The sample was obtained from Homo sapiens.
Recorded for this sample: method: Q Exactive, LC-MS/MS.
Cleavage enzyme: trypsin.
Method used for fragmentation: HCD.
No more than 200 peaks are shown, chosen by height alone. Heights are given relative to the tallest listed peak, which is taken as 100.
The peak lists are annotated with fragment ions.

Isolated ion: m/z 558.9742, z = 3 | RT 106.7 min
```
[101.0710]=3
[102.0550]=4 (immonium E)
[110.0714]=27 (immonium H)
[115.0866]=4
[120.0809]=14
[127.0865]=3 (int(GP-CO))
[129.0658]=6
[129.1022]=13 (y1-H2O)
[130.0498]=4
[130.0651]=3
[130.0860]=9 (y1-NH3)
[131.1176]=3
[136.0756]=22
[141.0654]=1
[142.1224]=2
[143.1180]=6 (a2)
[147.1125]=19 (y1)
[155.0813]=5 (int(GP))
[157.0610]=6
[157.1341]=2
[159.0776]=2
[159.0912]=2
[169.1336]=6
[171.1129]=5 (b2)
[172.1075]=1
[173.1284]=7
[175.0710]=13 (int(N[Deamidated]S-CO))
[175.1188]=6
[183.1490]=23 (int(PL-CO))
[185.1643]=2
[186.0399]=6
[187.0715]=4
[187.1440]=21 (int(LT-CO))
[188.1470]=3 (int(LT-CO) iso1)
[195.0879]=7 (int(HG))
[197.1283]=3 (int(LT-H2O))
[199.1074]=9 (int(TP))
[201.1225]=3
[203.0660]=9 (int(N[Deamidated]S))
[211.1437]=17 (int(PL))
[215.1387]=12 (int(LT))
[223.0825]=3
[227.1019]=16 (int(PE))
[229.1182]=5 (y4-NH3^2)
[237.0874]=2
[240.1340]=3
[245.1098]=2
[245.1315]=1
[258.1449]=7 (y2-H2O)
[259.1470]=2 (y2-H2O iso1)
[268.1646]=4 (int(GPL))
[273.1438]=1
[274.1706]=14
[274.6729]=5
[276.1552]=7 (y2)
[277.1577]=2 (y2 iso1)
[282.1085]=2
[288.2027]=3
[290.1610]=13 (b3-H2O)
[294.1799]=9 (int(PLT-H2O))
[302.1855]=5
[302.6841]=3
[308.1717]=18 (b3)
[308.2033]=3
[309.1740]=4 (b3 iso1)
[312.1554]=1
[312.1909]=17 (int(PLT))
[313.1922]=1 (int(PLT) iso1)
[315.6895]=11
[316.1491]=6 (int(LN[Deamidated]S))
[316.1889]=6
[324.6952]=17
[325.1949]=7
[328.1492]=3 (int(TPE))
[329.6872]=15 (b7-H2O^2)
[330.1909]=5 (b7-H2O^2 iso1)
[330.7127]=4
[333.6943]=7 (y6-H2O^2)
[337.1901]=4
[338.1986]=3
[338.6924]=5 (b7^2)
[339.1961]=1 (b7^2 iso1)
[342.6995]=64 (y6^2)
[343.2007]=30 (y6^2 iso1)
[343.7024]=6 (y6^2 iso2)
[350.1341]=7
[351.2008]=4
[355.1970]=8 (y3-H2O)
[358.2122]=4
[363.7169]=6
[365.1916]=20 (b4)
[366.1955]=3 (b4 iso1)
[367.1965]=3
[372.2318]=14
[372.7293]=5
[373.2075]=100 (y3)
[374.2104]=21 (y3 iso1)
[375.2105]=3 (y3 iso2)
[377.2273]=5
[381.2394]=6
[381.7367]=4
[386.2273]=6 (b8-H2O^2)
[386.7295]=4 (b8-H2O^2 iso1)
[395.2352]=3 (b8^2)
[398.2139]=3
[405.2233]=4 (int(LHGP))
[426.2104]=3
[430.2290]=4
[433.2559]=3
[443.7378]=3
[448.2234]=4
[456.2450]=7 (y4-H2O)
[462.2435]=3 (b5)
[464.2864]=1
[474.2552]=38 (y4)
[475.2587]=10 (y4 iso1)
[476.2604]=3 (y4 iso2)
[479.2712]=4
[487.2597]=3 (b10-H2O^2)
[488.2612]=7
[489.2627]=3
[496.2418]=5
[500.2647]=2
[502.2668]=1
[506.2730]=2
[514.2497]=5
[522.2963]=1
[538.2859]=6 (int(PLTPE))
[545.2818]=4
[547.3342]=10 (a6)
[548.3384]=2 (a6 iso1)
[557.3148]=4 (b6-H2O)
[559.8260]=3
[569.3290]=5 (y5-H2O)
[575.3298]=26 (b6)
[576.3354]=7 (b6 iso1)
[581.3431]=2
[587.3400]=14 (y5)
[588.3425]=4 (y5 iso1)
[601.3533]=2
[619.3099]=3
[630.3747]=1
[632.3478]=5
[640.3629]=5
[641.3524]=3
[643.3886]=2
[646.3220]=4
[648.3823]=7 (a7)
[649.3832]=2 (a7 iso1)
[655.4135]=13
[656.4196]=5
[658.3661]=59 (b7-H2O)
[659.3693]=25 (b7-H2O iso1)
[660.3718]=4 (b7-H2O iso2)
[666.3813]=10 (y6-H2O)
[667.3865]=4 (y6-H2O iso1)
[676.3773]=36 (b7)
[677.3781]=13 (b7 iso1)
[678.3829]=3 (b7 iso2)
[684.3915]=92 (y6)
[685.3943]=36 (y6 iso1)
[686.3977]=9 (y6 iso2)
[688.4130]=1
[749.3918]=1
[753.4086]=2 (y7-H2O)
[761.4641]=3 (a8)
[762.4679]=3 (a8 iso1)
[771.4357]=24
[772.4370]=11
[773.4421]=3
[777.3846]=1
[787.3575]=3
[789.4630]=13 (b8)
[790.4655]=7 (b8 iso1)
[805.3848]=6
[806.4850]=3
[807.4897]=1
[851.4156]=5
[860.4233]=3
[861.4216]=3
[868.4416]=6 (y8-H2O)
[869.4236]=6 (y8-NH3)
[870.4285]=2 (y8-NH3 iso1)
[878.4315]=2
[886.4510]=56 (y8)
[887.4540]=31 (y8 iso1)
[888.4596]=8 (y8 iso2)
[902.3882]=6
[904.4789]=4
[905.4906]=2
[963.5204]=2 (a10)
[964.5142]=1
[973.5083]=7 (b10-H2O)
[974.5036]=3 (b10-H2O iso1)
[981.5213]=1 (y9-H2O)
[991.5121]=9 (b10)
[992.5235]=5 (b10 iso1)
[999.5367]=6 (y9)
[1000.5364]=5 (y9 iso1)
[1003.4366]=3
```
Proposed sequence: GLHGPLTLN[Deamidated]SPLTPEK
P(correct): 99%
Lower-ranked matches: none in contention
Calculated monoisotopic mass: 1673.8988 Da
Backbone bonds with an ion: 13 of 15
Species: Homo sapiens
Order not shown by the fragments: G1-L2, N9-S10